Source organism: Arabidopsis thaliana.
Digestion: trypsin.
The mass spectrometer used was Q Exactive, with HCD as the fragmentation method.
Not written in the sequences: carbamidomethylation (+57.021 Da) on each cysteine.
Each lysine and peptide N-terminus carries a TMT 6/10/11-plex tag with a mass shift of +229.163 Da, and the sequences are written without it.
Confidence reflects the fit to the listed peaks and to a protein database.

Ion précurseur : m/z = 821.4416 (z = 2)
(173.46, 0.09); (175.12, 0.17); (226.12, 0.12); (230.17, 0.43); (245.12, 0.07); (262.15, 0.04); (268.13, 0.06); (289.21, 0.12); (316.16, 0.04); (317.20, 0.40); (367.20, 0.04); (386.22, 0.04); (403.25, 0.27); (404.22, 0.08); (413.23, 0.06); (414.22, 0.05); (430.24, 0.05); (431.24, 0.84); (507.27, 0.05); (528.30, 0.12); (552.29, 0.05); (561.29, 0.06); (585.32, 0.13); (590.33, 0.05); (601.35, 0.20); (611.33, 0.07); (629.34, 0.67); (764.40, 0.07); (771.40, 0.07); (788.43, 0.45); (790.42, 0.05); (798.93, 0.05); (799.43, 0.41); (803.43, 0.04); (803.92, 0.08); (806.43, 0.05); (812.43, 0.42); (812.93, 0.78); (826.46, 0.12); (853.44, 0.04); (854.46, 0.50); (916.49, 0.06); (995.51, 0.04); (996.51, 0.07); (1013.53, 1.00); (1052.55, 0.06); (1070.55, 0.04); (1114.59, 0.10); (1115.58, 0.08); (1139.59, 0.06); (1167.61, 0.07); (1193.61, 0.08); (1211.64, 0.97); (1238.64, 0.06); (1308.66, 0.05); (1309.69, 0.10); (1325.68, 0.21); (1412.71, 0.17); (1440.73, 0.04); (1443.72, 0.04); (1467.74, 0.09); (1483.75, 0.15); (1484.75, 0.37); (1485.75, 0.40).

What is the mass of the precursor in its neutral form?
Evaluating 2 × (m/z − 1.00728) gives 1640.869 Da.

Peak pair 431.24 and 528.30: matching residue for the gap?
It works out to 97.06, which fits proline (P) (residue mass 97.05).

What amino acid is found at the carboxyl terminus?
R, arginine.

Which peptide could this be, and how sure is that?
SNPTPQPTSVAASR, secure

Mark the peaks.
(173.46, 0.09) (?); (175.12, 0.17) (y1); (226.12, 0.12) (internal PQ); (230.17, 0.43) (intact tag); (245.12, 0.07) (y2-NH3); (262.15, 0.04) (y2); (268.13, 0.06) (?); (289.21, 0.12) (a1); (316.16, 0.04) (y3-NH3); (317.20, 0.40) (b1); (367.20, 0.04) (?); (386.22, 0.04) (?); (403.25, 0.27) (a2); (404.22, 0.08) (y4); (413.23, 0.06) (b2-H2O); (414.22, 0.05) (b2-NH3); (430.24, 0.05) (?); (431.24, 0.84) (b2); (507.27, 0.05) (y10^2+); (528.30, 0.12) (b3); (552.29, 0.05) (?); (561.29, 0.06) (?); (585.32, 0.13) (?); (590.33, 0.05) (y6); (601.35, 0.20) (a4); (611.33, 0.07) (?); (629.34, 0.67) (b4); (764.40, 0.07) (?); (771.40, 0.07) (y8-NH3); (788.43, 0.45) (y8); (790.42, 0.05) (?); (798.93, 0.05) (?); (799.43, 0.41) (?); (803.43, 0.04) (?); (803.92, 0.08) (?); (806.43, 0.05) (?); (812.43, 0.42) (precursor-H2O^2+); (812.93, 0.78) (precursor-NH3^2+); (826.46, 0.12) (a6); (853.44, 0.04) (?); (854.46, 0.50) (b6); (916.49, 0.06) (y9); (995.51, 0.04) (?); (996.51, 0.07) (y10-NH3); (1013.53, 1.00) (y10); (1052.55, 0.06) (b8); (1070.55, 0.04) (?); (1114.59, 0.10) (y11); (1115.58, 0.08) (?); (1139.59, 0.06) (b9); (1167.61, 0.07) (?); (1193.61, 0.08) (y12-H2O); (1211.64, 0.97) (y12); (1238.64, 0.06) (b10); (1308.66, 0.05) (y13-NH3); (1309.69, 0.10) (b11); (1325.68, 0.21) (y13); (1412.71, 0.17) (?); (1440.73, 0.04) (?); (1443.72, 0.04) (?); (1467.74, 0.09) (?); (1483.75, 0.15) (?); (1484.75, 0.37) (?); (1485.75, 0.40) (?).

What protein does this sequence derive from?
FAM63A-like protein (DUF544) (At4g11860, Q8LE63), residues 632 to 645; the same sequence is also encoded elsewhere (other genes: 1).

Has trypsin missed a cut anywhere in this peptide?
Zero.